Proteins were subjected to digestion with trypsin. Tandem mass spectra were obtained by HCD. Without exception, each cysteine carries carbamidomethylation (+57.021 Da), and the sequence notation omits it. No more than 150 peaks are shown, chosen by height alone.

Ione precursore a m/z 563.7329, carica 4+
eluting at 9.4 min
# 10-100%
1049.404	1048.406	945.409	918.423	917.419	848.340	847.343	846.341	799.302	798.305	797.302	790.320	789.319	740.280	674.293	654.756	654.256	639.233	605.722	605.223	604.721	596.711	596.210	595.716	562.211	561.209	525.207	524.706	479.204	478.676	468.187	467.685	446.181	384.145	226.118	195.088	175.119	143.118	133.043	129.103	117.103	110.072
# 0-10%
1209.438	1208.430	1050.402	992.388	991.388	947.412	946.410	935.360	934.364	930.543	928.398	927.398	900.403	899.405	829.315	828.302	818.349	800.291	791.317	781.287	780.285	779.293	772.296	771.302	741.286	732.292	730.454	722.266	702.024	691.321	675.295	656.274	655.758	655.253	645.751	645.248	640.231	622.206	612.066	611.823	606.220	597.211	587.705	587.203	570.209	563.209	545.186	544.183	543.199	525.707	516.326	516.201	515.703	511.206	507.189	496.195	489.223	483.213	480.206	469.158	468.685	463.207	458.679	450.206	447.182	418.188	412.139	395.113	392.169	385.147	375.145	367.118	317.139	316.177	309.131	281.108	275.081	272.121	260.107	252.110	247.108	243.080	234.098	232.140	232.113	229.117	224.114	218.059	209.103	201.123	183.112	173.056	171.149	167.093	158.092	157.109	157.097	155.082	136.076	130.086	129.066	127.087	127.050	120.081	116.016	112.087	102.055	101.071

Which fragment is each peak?
102.055 immonium E; 110.072 immonium H; 112.087 immonium R-NH3; 129.103 int(GV-CO); 133.043 immonium C(cam); 157.097 int(GV); 157.109 y1-H2O; 158.092 y1-NH3; 167.093 int(GH-CO); 173.056 int(DG); 175.119 y1; 195.088 int(GH); 201.123 int(DL-CO); 218.059 int(CG); 229.117 int(DL); 232.113 int(VC-CO); 232.140 y2; 252.110 int(GGH); 260.107 int(VC); 272.121 int(DGV); 275.081 int(CGG); 281.108 b4²⁺; 309.131 int(GGHG); 317.139 b2; 375.145 y3-NH3; 392.169 y3; 412.139 int(CGGH); 418.188 a3; 446.181 b3; 447.182 b3 iso1; 458.679 y8-H2O²⁺; 467.685 y8²⁺; 468.187 y8²⁺ iso1; 468.685 y8²⁺ iso2; 479.204 y4; 480.206 y4 iso1; 496.195 y9²⁺; 515.703 y10-H2O²⁺; 516.201 y10-H2O²⁺ iso1; 524.706 y10²⁺; 525.207 y10²⁺ iso1; 525.707 y10²⁺ iso2; 543.199 b4-H2O; 544.183 b4-NH3; 545.186 b4-NH3 iso1; 561.209 b4; 562.211 b4 iso1; 595.716 y11-H2O²⁺; 596.210 y11-NH3²⁺; 596.711 y11-NH3²⁺ iso1; 597.211 y11-NH3²⁺ iso2; 604.721 y11²⁺; 605.223 y11²⁺ iso1; 605.722 y11²⁺ iso2; 606.220 y11²⁺ iso3; 622.206 y5-NH3; 639.233 y5; 640.231 y5 iso1; 645.248 y12-H2O²⁺; 645.751 y12-H2O²⁺ iso1; 654.256 y12²⁺; 654.756 y12²⁺ iso1; 655.253 y12²⁺ iso2; 655.758 y12²⁺ iso3; 674.293 b5; 675.295 b5 iso1; 722.266 y6-H2O; 740.280 y6; 741.286 y6 iso1; 771.302 b6-H2O; 772.296 b6-NH3; 779.293 y7-H2O; 789.319 b6; 790.320 b6 iso1; 791.317 b6 iso2; 797.302 y7; 798.305 y7 iso1; 799.302 y7 iso2; 818.349 a7; 829.315 b7-NH3; 846.341 b7; 847.343 b7 iso1; 848.340 b7 iso2; 917.419 a8; 918.423 a8 iso1; 927.398 b8-H2O; 928.398 b8-H2O iso1; 934.364 y8; 935.360 y8 iso1; 945.409 b8; 946.410 b8 iso1; 947.412 b8 iso2; 991.388 y9; 992.388 y9 iso1; 1048.406 y10; 1049.404 y10 iso1; 1050.402 y10 iso2; 1208.430 y11; 1209.438 y11 iso1

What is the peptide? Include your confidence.
RCEDLDGVVCGGHGTCSCGR
Estimated probability: 0.99
Next best: none close

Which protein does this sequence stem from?
Integrin beta-like protein 1 (ITGBL1, O95965), residues 367 to 386.

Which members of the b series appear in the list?
b2, b3, b4, b5, b6, b7 and b8.